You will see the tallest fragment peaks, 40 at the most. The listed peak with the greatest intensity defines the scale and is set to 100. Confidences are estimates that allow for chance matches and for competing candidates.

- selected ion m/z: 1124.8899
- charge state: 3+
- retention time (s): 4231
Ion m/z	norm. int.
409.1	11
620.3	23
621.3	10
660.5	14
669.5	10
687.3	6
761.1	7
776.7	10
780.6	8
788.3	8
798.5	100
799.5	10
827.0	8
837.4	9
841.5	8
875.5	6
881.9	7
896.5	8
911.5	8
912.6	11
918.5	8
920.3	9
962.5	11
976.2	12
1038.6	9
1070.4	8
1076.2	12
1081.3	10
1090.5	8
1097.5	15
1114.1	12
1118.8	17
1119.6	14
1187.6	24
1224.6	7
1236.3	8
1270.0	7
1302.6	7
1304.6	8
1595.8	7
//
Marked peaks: {"y6": 620.3, "y10": 1090.5, "y11": 1187.6, "y12": 1302.6, "y15": 1595.8, "y15++": 798.5, "y17++": 911.5, "y18++": 962.5, "b10": 1236.3, "b11++": 669.5, "b13++": 776.7, "y4-NH3": 409.1, "y6 isotope": 621.3}
Possible peptides:
1. VNM[+15.9949]ISREQFDTLTPEPPVDPNQEVPPGPPR, good
PTMs: oxidation on M3
Formula: C147H230N40O49S
Intensity explained: 48%
Bonds covered: 9 of 29
Taxon: Homo sapiens

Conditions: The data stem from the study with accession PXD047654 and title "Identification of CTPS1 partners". Derived from Homo sapiens. Sample conditions: strain: HEK293T; material: cells; extract: GFP-Trap immunoprecipitate, on-bead tryptic digest. Protease: trypsin. Instrument: Orbitrap Fusion; fragmentation: HCD. MS2 resolution: low (0.5 m/z tolerance).